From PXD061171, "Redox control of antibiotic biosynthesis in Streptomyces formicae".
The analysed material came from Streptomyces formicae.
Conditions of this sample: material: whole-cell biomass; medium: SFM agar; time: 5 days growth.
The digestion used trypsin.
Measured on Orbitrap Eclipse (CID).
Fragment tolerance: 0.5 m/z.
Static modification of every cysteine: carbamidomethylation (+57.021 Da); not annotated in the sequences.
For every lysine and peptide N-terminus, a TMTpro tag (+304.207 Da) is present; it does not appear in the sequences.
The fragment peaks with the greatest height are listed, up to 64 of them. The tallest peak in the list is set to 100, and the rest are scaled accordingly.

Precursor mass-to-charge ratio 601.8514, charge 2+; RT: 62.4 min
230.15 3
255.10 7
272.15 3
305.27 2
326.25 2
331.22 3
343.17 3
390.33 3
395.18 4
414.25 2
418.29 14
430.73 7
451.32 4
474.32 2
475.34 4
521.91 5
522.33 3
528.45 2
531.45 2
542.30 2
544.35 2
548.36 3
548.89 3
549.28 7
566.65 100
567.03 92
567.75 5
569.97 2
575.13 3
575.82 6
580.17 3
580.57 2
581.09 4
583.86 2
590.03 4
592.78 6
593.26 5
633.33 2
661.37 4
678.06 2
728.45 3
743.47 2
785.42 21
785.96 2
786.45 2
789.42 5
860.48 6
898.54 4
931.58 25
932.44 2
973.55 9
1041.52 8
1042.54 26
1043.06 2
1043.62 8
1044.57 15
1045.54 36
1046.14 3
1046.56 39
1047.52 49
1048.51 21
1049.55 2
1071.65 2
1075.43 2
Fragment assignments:
ion	m/z
y2+	272.15
y3+	343.17
y4+	414.25
y5+	542.30
y6+	728.45
y7+	785.42
b1+	418.29
b2+	475.34
b3+	661.37
b4+	789.42
b5+	860.48
b6+	931.58
y2-NH3+	255.10
y3-NH3+	326.25
a1+	390.33
a3+	633.33
b6+ isotope	932.44
Proposed sequence: LGWQAAPR, strong, 90%
PTMs: only the fixed ones | Chemical formula: C49[13C]7H88N14[15N]2O13 | Theoretical neutral mass: 1201.6892 Da | Precursor mass error: -0.8 ppm | Bond coverage: 6 of 7 | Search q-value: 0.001 | Observed mass: 1201.688 Da | Specificity: one end was not made by the enzyme | Stretches of unproven order: P7-R8